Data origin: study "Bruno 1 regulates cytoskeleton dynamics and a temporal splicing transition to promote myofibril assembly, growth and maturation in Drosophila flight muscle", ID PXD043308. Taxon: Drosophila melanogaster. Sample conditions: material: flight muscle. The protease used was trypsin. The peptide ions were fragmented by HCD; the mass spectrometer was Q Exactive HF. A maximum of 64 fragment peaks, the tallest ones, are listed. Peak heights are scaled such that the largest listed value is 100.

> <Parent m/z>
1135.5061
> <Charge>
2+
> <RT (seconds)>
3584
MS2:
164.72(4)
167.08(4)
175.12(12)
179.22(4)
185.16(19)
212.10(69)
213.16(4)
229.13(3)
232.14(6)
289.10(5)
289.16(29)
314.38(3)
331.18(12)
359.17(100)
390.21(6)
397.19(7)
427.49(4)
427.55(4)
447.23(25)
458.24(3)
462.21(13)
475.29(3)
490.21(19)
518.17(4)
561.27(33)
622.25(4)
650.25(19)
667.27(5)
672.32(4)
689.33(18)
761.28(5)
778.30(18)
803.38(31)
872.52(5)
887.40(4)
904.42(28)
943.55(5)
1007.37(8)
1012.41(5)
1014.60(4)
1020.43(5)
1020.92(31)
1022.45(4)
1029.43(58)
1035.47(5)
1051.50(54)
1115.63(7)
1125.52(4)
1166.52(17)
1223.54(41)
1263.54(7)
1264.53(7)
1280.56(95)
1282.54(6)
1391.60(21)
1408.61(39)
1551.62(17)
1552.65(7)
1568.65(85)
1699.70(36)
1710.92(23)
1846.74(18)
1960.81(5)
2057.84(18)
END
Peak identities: y1 = 175.12, a2 = 185.16, PN internal = 212.10, b2 = 213.16, y2 = 232.14, C[Carbamidomethyl]Q internal = 289.10, y3 = 289.16, PNF internal = 359.17, y4 = 390.21, y5 = 447.23, PNFM internal = 490.21, y6 = 561.27, PNFMC[Carbamidomethyl] internal = 650.25, y7 = 689.33, PNFMC[Carbamidomethyl]Q internal = 778.30, y8 = 803.38, y9-17 = 887.40, y9 = 904.42, y19-18(2+) = 1020.43, y19-17(2+) = 1020.92, y19(2+) = 1029.43, y10 = 1051.50, y11 = 1166.52, y12 = 1223.54, y13-17 = 1263.54, y13 = 1280.56, y14-17 = 1391.60, y14 = 1408.61, y15-17 = 1551.62, y15 = 1568.65, y16 = 1699.70, y17 = 1846.74, y18 = 1960.81, y19 = 2057.84
Best candidate: VIPNFMC[Carbamidomethyl]QGGDFTNQNGTGGR - 0.99
Chemical formula: C94H144N30O32S2
Mass error: -1.2 ppm